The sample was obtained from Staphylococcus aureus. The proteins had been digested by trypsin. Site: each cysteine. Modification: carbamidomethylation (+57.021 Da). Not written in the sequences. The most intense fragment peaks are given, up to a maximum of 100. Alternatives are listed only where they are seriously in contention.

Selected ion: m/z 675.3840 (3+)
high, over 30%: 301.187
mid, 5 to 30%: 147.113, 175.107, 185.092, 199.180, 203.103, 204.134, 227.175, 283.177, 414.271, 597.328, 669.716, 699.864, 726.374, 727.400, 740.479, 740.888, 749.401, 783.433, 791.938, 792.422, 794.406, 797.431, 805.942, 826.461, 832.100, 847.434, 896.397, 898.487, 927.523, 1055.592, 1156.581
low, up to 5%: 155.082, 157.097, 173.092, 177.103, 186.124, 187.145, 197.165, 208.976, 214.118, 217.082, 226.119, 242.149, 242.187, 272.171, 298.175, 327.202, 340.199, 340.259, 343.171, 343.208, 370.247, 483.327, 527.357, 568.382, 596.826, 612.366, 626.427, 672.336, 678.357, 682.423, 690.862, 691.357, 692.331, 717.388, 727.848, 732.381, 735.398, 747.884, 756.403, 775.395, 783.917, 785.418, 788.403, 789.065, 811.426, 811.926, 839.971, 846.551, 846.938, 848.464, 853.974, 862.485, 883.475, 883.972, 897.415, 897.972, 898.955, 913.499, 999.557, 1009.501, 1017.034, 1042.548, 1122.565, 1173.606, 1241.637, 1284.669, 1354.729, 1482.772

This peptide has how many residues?
18 residues in total.

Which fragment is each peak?
147.113 is y1, 155.082 is internal PG, 186.124 is y2-H2O, 199.180 is internal II-CO, 204.134 is y2, 214.118 is internal NV, 217.082 is internal SE, 227.175 is internal II, 242.149 is internal LQ, 242.187 is b2, 283.177 is y3-H2O, 298.175 is b5-NH3²⁺, 301.187 is y3, 327.202 is internal NVI, 370.247 is b3, 414.271 is y4, 483.327 is b4, 527.357 is y5, 612.366 is b5, 626.427 is y6, 669.716 is prec-NH3³⁺, 690.862 is b12-H2O²⁺, 691.357 is b12-NH3²⁺, 699.864 is b12²⁺, 727.400 is b6, 740.479 is y7, 740.888 is b13-NH3²⁺, 749.401 is b13²⁺, 797.431 is b14-NH3²⁺, 805.942 is b14²⁺, 826.461 is b7, 853.974 is b15-NH3²⁺, 862.485 is b15²⁺, 883.475 is y16-NH3²⁺, 883.972 is y16-NH3²⁺+i, 913.499 is b8, 1042.548 is b9, 1156.581 is b10, 1284.669 is b11

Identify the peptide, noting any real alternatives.
#1 KLQLEDVSENKNVIIPGK - 99%